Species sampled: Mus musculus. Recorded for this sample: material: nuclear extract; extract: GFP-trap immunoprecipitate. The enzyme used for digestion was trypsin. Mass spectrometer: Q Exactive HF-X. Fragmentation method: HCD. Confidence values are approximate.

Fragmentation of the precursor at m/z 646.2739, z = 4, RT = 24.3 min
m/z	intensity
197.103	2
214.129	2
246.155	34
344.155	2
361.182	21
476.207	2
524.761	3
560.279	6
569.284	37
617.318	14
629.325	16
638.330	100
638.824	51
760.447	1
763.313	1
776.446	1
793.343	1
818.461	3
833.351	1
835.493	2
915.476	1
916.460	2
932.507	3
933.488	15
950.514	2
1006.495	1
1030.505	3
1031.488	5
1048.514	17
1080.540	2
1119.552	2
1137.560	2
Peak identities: 569.284 is b(6)-H2O, 763.313 is y(13)(2+), 793.343 is y(6), 833.351 is b(8)
Sequence: GTRGSQMDSHSSGSNYHDSWETR (prob. 0.60); something unlisted (prob. 0.40)
Neutral mass: 2581.066 Da